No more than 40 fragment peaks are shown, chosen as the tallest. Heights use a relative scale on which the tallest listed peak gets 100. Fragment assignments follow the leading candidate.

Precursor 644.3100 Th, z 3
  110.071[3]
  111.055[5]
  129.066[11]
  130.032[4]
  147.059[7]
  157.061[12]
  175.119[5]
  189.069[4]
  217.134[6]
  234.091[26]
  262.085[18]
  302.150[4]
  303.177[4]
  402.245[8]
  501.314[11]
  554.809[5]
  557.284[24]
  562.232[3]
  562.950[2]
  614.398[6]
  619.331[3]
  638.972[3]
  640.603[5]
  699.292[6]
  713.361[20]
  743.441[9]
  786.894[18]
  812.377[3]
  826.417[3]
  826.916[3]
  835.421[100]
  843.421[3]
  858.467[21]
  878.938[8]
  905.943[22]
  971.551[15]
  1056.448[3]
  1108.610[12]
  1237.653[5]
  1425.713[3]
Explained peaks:
110.071  immonium H
147.059  a1
175.119  y1
189.069  int(GM)
234.091  a2
262.085  b2
302.150  int(PFG)
303.177  y2
402.245  y3
501.314  y4
554.809  y9 2+
557.284  y14 3+
562.232  int(PFGME)
614.398  y5
619.331  y10 2+
699.292  int(PFGMEH)
713.361  y12 2+
743.441  y6
786.894  y13 2+
826.417  y14-H2O 2+
826.916  y14-H2O 2+ iso1
835.421  y14 2+
858.467  y7
878.938  y15 2+
971.551  y8
1108.610  y9
1237.653  y10
1425.713  y12
Sequence: C[+71.0371]SPFGMEHLDEIVVQR
Reliability: highly likely
Also possible: none close
Calculated mass: 1929.9077 Da
Intensity explained: 82%
Bond coverage: 14 of 15
Neutral mass: 1929.908 Da
Stretches of unproven order: G5-M6

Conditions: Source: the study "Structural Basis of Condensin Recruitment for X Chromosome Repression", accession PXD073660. Species: Caenorhabditis elegans. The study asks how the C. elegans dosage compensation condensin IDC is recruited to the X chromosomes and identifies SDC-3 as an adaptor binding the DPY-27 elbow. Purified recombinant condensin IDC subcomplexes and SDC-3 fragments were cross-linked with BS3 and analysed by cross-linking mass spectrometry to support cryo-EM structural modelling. The sample: treatment: BS3 cross-linking; dose: 0.5 mM BS3; extract: in-gel trypsin digest of cross-linked bands. Digested with trypsin. The experiment used Orbitrap Ascend as its mass spectrometer.